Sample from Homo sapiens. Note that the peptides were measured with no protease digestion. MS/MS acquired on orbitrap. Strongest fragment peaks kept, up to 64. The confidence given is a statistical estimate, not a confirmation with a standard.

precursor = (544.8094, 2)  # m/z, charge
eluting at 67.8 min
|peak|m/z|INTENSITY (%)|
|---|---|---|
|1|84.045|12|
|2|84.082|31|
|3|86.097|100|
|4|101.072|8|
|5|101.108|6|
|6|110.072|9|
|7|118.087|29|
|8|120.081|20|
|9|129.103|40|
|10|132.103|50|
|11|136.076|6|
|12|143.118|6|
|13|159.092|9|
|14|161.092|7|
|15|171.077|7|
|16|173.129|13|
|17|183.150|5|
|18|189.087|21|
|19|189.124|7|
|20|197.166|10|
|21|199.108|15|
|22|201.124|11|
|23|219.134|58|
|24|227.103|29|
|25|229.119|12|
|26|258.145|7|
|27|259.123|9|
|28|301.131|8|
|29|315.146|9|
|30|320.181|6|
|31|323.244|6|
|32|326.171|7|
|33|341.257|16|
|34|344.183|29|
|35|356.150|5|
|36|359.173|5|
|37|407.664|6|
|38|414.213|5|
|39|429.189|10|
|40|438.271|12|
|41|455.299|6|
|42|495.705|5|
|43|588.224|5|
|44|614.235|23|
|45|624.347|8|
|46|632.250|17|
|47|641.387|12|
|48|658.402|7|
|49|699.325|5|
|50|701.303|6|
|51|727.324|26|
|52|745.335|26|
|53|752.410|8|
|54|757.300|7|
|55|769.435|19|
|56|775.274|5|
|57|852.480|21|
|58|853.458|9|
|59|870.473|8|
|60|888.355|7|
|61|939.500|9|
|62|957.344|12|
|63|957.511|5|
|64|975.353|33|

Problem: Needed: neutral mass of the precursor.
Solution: 1087.604 Da; that is (m/z − 1.00728) times 2.

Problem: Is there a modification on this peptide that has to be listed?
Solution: No, none.

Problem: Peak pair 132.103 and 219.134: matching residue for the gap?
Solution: A residue mass of 87.032, that of serine (S), matches the observed gap of 87.031.

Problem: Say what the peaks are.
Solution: 84.045 (imm. Q-NH3) | 84.082 (imm. K-NH3) | 86.097 (imm. L/I) | 101.072 (imm. Q) | 101.108 (a1) | 132.103 (y1) | 159.092 (imm. W) | 201.124 (y2-H2O) | 219.134 (y2) | 320.181 (y3) | 323.244 (b3-H2O) | 341.257 (b3) | 414.213 (internal INW) | 429.189 (internal NWQ) | 438.271 (b4-NH3) | 455.299 (b4) | 624.347 (b5-NH3) | 641.387 (b5) | 752.410 (b6-NH3) | 769.435 (b6) | 852.480 (b7-H2O) | 853.458 (b7-NH3) | 870.473 (b7) | 939.500 (b8-H2O) | 957.511 (b8)

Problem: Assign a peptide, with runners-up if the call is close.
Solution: KVINWQTSL
How sure: very strong